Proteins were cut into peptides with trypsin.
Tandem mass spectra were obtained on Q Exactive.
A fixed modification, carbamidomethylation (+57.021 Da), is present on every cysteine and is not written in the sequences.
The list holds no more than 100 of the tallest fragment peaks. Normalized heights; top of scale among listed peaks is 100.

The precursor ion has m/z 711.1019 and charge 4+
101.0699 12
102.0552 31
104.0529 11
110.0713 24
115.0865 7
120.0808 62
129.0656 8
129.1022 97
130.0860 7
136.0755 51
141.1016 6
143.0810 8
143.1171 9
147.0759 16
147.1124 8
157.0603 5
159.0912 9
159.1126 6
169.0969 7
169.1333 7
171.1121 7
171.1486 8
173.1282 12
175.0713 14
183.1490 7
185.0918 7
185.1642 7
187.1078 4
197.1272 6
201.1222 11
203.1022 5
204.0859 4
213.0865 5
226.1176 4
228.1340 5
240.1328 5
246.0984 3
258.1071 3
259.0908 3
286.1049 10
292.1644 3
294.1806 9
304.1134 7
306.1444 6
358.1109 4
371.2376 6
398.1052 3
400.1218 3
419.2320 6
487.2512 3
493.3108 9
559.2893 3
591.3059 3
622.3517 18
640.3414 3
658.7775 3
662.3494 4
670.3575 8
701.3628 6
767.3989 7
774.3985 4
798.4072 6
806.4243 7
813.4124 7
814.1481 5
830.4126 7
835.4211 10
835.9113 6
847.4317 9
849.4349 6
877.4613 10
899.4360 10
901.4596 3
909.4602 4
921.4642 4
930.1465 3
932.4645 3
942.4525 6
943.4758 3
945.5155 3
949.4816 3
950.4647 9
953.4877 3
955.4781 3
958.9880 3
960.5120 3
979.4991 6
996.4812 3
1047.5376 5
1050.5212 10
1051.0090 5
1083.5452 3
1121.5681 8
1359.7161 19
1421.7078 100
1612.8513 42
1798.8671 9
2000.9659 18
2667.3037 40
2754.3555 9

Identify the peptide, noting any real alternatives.
SSEFYKVTTEEYQKAAEEVEAKFK (99%)

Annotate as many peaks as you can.
147.1124 is y1, 294.1806 is y2, 493.3108 is y4, 622.3517 is y5, 979.4991 is y8, 1121.5681 is y10, 835.4211 is y14++, 1798.8671 is y15, 950.4647 is y16++, 2000.9659 is y17, 1050.5212 is y18++, 2667.3037 is y22, 2754.3555 is y23, 175.0713 is b2, 304.1134 is b3, 942.4525 is b8, 129.1022 is y1-H2O, 130.0860 is y1-NH3, 1359.7161 is y12-H2O, 157.0603 is b2-H2O, 286.1049 is b3-H2O, 147.0759 is a2, 101.0699 is immonium Q, 102.0552 is immonium E, 120.0808 is immonium F, 136.0755 is immonium Y